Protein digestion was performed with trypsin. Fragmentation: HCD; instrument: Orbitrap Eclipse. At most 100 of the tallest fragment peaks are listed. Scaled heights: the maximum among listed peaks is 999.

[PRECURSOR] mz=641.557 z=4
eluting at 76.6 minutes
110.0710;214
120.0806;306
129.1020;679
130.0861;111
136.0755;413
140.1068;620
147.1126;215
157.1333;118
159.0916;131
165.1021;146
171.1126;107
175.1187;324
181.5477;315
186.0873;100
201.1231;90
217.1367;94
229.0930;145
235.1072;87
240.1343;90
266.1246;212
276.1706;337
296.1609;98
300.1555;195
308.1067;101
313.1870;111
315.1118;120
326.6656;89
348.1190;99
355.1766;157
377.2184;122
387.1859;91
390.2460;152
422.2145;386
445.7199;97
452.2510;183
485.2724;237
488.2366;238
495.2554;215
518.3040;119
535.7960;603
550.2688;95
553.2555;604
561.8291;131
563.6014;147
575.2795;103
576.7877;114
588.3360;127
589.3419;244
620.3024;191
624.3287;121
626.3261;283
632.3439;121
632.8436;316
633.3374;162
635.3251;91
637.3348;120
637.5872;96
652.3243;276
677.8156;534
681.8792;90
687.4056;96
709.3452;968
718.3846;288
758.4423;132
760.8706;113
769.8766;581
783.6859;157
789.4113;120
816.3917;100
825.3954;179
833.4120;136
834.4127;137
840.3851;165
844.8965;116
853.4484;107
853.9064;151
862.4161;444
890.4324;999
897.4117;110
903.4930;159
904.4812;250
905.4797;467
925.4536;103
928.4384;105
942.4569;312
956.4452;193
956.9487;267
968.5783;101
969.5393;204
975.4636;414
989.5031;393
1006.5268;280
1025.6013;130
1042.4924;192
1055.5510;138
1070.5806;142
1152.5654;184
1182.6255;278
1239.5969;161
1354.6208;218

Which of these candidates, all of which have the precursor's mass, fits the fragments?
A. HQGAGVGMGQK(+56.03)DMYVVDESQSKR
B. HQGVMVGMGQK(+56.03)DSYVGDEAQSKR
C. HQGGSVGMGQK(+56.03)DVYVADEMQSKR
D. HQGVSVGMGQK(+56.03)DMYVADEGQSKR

B, namely HQGVMVGMGQK(+56.03)DSYVGDEAQSKR. Matched b and y ion counts: 5 for A, 30 for B, 5 for C and 11 for D.

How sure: 0.90
Identified fragments: 110.0710 H immonium; 136.0755 Y immonium; 175.1187 y1+; 186.0873 internal QG; 240.1343 y6+++; 266.1246 b2+; 300.1555 internal K(+56.03)D; 313.1870 internal QK(+56.03); 326.6656 b6++; 355.1766 b7++; 387.1859 internal K(+56.03)DS; 390.2460 y3+; 422.2145 b4+; 445.7199 y8++; 495.2554 y9++; 518.3040 y4+; 553.2555 b5+; 575.2795 y15+++; 576.7877 y10++; 589.3419 y5+; 620.3024 y11++; 624.3287 a6+; 652.3243 b6+; 677.8156 y12++; 709.3452 b7+; 718.3846 y6+; 760.8706 y13-H2O++; 769.8766 y13++; 816.3917 y7-NH3+; 825.3954 y14-NH3++; 833.4120 y7+; 834.4127 y7+ isotope; 840.3851 b8+; 853.9064 y15-NH3++; 862.4161 y15++; 890.4324 y8+; 897.4117 b9+; 956.4452 y17++; 956.9487 y17++ isotope; 989.5031 y9+; 1152.5654 y10+; 1239.5969 y11+; 1354.6208 y12+